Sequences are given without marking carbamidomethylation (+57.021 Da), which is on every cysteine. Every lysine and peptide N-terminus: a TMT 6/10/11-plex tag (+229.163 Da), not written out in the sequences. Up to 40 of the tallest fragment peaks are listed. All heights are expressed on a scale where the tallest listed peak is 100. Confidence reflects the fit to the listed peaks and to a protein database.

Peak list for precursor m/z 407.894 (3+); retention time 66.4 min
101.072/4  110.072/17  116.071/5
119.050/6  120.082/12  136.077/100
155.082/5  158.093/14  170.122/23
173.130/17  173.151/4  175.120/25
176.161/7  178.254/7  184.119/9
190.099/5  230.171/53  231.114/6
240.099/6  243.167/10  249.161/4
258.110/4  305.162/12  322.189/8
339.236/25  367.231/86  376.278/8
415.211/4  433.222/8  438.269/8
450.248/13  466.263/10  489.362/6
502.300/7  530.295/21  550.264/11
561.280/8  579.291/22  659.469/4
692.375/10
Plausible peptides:
#1 HYLEQFR (confidence 0.99)
Monoisotopic mass: 1220.6505 Da; Share of listed intensity explained: 76%; Bonds covered: 6 of 6; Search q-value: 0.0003; Protein match: Oligopeptidase F (Dhaf_3050, B8G012); Organism: Desulfitobacterium hafniense; Neutral mass: 1220.660 Da; Peptide ends: one end was not made by the enzyme; Order taken from the database: none
Ion assignments: imm Q (101.07), imm H (110.07), imm F (120.08), imm Y (136.08), y1-NH3 (158.09), y1 (175.12), b1++ (184.12), tag ion (230.17), internal-EQ-H2O (240.10), internal-EQ (258.11), y2-NH3 (305.16), y2 (322.19), a1 (339.24), b1 (367.23), y3-NH3 (433.22), y3 (450.25), a2 (502.30), b2 (530.30), y4-H2O (561.28), y4 (579.29), y5 (692.38)

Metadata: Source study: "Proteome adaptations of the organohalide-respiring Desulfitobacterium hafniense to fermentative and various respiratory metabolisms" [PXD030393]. This one is from Desulfitobacterium hafniense DCB-2. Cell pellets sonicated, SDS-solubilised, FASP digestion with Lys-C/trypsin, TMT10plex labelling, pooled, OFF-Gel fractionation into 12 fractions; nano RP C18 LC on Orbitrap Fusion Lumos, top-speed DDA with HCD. Sample details: strain: DCB-2; material: cells; extract: OFF-Gel peptide fraction; fraction: 09. Proteins were digested with trypsin. Spectra were recorded on Orbitrap Fusion Lumos using HCD fragmentation.